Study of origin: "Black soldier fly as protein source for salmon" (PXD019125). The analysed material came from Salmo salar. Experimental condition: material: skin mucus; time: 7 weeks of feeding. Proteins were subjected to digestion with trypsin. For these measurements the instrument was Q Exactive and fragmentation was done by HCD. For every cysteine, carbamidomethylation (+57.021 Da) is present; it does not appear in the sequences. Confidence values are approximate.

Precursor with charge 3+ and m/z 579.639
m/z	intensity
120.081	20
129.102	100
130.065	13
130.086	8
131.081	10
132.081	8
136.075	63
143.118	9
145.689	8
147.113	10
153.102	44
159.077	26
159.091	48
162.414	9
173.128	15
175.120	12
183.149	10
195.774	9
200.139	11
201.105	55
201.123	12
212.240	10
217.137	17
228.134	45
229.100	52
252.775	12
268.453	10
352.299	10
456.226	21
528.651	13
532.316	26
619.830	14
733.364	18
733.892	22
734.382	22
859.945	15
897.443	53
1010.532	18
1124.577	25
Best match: TGLPMINLYSDKATGR
Chance of being right: 99%
Calculated mass: 1735.8927 Da
Matched intensity: 30%
Cleavages seen: 7 of 15
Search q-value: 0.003
Neutral mass: 1735.895 Da
Identified fragments:
136.08	Imm-Y
897.44	y8
159.08	b2
532.32	y5
1124.58	y10
734.38	y7
456.23	internal PMIN
1010.53	y9
175.12	y1
131.08	a2